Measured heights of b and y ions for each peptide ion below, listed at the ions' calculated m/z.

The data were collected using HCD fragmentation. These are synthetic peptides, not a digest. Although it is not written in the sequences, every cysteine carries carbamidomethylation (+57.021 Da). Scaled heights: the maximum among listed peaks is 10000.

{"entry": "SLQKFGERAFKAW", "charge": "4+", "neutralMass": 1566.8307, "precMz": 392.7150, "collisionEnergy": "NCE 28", "mass": [201.12, 205.10, 276.13, 329.18, 371.19, 388.88, 389.72, 404.23, 413.89, 454.24, 455.25, 456.58, 473.76, 482.75, 494.27, 509.28, 551.30, 556.29, 582.81, 620.34, 622.33, 684.36, 778.44, 907.48, 964.50, 1111.57], "I": [2017, 4902, 2493, 166, 572, 298, 818, 564, 1021, 2432, 347, 1445, 377, 7427, 3503, 533, 408, 10000, 2246, 4260, 207, 616, 235, 549, 598, 285], "annotation": ["b2", "y1", "y2", "b3", "y9(3+)", "b10(3+)", "y6(2+)", "y3", "y10(3+)", "y7(2+)", "b12(3+)", "y11(3+)", "b8(2+)", "y8(2+)", "y12(3+)", "b9(2+)", "y4", "y9(2+)", "b10(2+)", "y10(2+)", "y5", "y11(2+)", "y6", "y7", "y8", "y9"]}

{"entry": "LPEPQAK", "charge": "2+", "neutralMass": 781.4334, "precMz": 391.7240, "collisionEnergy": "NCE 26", "mass": [147.11, 211.14, 218.15, 335.18, 340.19, 443.26, 572.30, 636.34, 669.36], "I": [197, 327, 86, 10000, 205, 2415, 916, 83, 2717], "annotation": ["y1", "b2", "y2", "y6(2+)", "b3", "y4", "y5", "b6", "y6"]}

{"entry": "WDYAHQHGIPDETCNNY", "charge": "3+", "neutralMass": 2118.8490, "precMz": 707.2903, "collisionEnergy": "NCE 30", "mass": [182.08, 296.12, 302.11, 410.17, 465.18, 469.70, 498.21, 554.75, 660.79, 673.27, 725.31, 775.84, 801.33, 855.85, 912.87, 938.39, 969.89, 995.41, 1108.50], "I": [7158, 1926, 1622, 342, 849, 719, 4648, 3501, 2769, 1052, 3843, 2493, 1698, 1221, 1785, 1420, 988, 2739, 10000], "annotation": ["y1", "y2", "b2", "y3", "b3", "b7(2+)", "b8(2+)", "b9(2+)", "b11(2+)", "b5", "b12(2+)", "b13(2+)", "b6", "b14(2+)", "b15(2+)", "b7", "b16(2+)", "b8", "b9"]}

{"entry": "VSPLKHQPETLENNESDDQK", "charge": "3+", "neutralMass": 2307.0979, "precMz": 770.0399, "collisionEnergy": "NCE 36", "mass": [147.11, 187.11, 275.17, 390.20, 505.23, 559.30, 592.26, 721.30, 790.46, 835.34, 892.39, 949.39, 1016.55, 1078.43, 1191.51, 1292.56, 1518.66], "I": [3149, 6289, 9795, 4521, 2917, 729, 10000, 4009, 3069, 5835, 735, 8960, 757, 6025, 2649, 2883, 3857], "annotation": ["y1", "b2", "y2", "y3", "y4", "b10(2+)", "y5", "y6", "b7", "y7", "y15(2+)", "y8", "b9", "y9", "y10", "y11", "y13"]}

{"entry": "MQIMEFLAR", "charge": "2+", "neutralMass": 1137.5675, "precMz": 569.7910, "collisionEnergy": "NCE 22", "mass": [175.12, 246.16, 260.11, 359.24, 373.19, 383.70, 440.24, 504.27, 506.31, 633.27, 635.35, 766.39, 780.34, 879.48, 893.43, 964.46, 1007.53], "I": [256, 524, 8901, 385, 2759, 83, 210, 710, 1089, 290, 1774, 5684, 137, 10000, 154, 67, 703], "annotation": ["y1", "y2", "b2", "y3", "b3", "y6(2+)", "y7(2+)", "y8(2+)", "y4", "b5", "y5", "y6", "b6", "y7", "b7", "b8", "y8"]}

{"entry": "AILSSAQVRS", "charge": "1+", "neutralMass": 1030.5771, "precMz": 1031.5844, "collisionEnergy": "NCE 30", "mass": [185.13, 262.15, 298.21, 361.22, 385.24, 543.31, 560.32, 647.35, 671.37, 734.38, 770.44, 926.54], "I": [1884, 1998, 2430, 1558, 2588, 4832, 4048, 1608, 5073, 1176, 3833, 10000], "annotation": ["b2", "y2", "b3", "y3", "b4", "b6", "y5", "y6", "b7", "y7", "b8", "b9"]}

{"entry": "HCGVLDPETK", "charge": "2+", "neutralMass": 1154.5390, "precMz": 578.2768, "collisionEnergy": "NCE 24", "mass": [147.11, 248.16, 298.10, 377.20, 474.26, 509.75, 682.30, 858.46, 1018.49], "I": [3806, 2334, 4248, 2625, 10000, 1571, 7915, 3293, 4653], "annotation": ["y1", "y2", "b2", "y3", "y4", "y9(2+)", "b6", "y8", "y9"]}

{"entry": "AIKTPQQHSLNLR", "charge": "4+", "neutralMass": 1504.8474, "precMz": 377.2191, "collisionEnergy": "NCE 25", "mass": [175.12, 185.13, 288.20, 313.22, 364.87, 370.21, 402.25, 414.27, 434.24, 441.25, 478.94, 496.27, 498.27, 515.33, 546.80, 597.32, 602.36, 661.37, 739.42, 867.48, 995.54], "I": [520, 1059, 461, 126, 607, 493, 1581, 373, 136, 6411, 1632, 149, 423, 1072, 10000, 7280, 2107, 1035, 1033, 839, 118], "annotation": ["y1", "b2", "y2", "b3", "y9(3+)", "y6(2+)", "y3", "b4", "y7(2+)", "y11(3+)", "y12(3+)", "b9(2+)", "y8(2+)", "y4", "y9(2+)", "y10(2+)", "y5", "y11(2+)", "y6", "y7", "y8"]}

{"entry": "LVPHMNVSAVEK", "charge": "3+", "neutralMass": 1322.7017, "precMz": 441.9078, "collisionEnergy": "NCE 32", "mass": [147.11, 213.16, 276.16, 375.22, 446.26, 507.76, 533.29, 556.28, 746.40, 877.44, 878.46], "I": [5449, 3594, 6548, 2776, 1652, 9648, 3774, 7422, 4011, 10000, 5103], "annotation": ["y1", "b2", "y2", "y3", "y4", "y9(2+)", "y5", "y10(2+)", "y7", "y8", "b8"]}

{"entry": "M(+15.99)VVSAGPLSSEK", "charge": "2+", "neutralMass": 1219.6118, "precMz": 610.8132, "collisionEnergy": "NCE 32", "mass": [147.11, 247.11, 346.18, 363.19, 450.22, 561.27, 660.36, 717.38, 788.41, 875.45, 974.52, 1073.58], "I": [552, 6499, 4519, 779, 1554, 224, 1316, 3792, 2076, 10000, 8271, 585], "annotation": ["y1", "b2", "b3", "y3", "y4", "b6", "y6", "y7", "y8", "y9", "y10", "y11"]}

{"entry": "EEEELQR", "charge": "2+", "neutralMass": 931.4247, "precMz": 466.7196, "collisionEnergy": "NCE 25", "mass": [175.12, 259.09, 303.18, 337.68, 388.14, 416.26, 545.30, 674.35, 803.39], "I": [6714, 4861, 10000, 755, 322, 9712, 6245, 8789, 659], "annotation": ["y1", "b2", "y2", "y5(2+)", "b3", "y3", "y4", "y5", "y6"]}